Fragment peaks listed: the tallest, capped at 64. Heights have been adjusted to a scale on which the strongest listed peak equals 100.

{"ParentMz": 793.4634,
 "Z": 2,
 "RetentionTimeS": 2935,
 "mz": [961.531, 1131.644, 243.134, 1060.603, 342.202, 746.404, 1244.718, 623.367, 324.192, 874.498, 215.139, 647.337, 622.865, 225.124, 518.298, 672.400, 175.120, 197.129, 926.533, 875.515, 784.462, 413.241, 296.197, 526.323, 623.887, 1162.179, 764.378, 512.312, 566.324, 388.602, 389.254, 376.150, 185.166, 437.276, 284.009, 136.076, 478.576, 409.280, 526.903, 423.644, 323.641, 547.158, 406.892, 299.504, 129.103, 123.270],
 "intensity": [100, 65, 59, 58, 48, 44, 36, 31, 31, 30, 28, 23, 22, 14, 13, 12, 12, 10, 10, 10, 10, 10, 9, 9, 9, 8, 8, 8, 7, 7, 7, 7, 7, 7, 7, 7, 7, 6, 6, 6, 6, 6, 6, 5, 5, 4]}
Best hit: ELVLAVSKVEELTR - 99%
Modified residues: none; Formula: C70H124N18O23; Theoretical neutral mass: 1584.9087 Da; Precursor error: +2.3 ppm; Intensity explained: 79%; Protein's organism: Homo sapiens; Order not shown by the fragments: E1-L2, L12-T13
Peak labels: 175.120 [y1], 389.254 [y3], 518.298 [y4], 647.337 [y5], 746.404 [y6], 874.498 [y7], 961.531 [y8], 1060.603 [y9], 1131.644 [y10], 566.324 [y10^2], 1244.718 [y11], 622.865 [y11^2], 672.400 [y12^2], 243.134 [b2], 342.202 [b3], 526.323 [b5], 225.124 [b2-H2O], 324.192 [b3-H2O], 437.276 [b4-H2O], 215.139 [a2], 784.462 [precursor-H2O^2], 623.367 [y11^2 iso1]

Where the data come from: The sample comes from Homo sapiens. Digestion protease: trypsin. Peptides were fragmented with HCD.